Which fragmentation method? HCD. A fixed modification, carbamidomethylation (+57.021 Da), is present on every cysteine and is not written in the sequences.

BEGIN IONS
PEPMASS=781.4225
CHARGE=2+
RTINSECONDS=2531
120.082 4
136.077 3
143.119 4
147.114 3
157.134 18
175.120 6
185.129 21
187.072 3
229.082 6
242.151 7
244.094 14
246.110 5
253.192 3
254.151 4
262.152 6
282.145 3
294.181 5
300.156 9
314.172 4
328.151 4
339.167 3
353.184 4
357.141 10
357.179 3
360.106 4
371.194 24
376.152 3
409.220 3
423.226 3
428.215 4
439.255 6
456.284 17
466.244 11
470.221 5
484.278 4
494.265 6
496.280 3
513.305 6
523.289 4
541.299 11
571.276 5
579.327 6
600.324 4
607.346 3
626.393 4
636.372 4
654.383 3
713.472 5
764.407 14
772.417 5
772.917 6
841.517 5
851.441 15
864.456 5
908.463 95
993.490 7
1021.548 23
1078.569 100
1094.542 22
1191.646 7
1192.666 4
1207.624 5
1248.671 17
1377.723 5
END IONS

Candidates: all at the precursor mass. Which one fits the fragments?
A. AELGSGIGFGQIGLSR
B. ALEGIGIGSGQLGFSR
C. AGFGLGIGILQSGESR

The answer is B, ALEGIGIGSGQLGFSR.

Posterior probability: 99%
Fragment annotation: 120.08 (imm(F)), 157.13 (a2), 175.12 (y1), 185.13 (b2), 187.07 (int. EG), 242.15 (int. QL), 262.15 (y2), 282.15 (int. LEG-18), 300.16 (int. LEG), 314.17 (b3), 353.18 (b4-18), 357.18 (int. EGIG), 371.19 (b4), 409.22 (y3), 456.28 (a5), 466.24 (y4), 484.28 (b5), 513.31 (a6), 523.29 (b6-18), 541.30 (b6), 579.33 (y5), 626.39 (a7), 636.37 (b7-18), 654.38 (b7), 764.41 (y7), 772.42 (prec-18^2), 772.92 (prec-17^2), 851.44 (y8), 908.46 (y9), 1021.55 (y10), 1078.57 (y11), 1191.65 (y12), 1248.67 (y13), 1377.72 (y14)